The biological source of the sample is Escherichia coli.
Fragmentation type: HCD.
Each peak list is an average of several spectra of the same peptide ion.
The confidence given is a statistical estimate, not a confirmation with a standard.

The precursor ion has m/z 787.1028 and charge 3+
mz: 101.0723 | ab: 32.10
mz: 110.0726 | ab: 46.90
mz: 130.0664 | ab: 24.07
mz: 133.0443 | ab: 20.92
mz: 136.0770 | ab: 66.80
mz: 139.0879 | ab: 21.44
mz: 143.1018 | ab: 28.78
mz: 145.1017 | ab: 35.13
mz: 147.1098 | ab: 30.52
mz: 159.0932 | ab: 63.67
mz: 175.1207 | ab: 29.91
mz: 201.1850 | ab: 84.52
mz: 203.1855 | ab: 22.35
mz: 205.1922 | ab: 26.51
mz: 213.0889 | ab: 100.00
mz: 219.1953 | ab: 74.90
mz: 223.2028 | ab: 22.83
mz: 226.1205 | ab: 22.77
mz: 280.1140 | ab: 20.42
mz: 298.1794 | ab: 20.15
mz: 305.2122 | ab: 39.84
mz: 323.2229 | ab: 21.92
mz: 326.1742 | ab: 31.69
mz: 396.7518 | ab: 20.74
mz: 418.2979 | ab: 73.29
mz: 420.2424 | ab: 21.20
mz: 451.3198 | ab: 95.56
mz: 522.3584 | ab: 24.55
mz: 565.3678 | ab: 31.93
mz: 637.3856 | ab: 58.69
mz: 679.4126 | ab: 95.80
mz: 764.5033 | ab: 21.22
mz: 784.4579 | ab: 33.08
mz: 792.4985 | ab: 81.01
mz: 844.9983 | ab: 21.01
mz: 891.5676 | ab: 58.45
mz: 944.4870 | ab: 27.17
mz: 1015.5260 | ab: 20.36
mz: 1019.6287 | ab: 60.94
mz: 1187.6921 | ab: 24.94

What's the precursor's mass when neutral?
Taking the proton mass 1.00728 off the m/z and then multiplying by 3 gives 2358.287 Da.

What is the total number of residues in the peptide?
Its length is 15 residues.

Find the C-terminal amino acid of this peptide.
Lysine, i.e. K.

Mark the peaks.
y1 +K[iTRAQ8plex] 451.3198; y3 +GE 637.3856; y4 +F 784.4579; y5 +C[Carbamidomethyl] 944.4870; y6 +A 1015.5260; b1 +[iTRAQ8plex]-L 418.2979; b2 +F 565.3678; b3 +N 679.4126; b4 +L 792.4985; b5 +V 891.5676; b6 +Q 1019.6287; a4 764.5033; internal-PDI 326.1742; imm(Q) 101.0723; imm(C(cam)) 133.0443; whole tag 305.2122

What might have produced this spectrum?
[iTRAQ8plex]-LFNLVQPDIAC[Carbamidomethyl]FGEK[iTRAQ8plex] (0.99)

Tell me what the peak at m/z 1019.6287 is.
The peak at m/z 1019.6287 belongs to b6, i.e. the first 6 residues (LFNLVQ), charge 1+.

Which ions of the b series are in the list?
b1, b2, b3, b4, b5 and b6.

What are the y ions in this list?
y1, y3, y4, y5 and y6.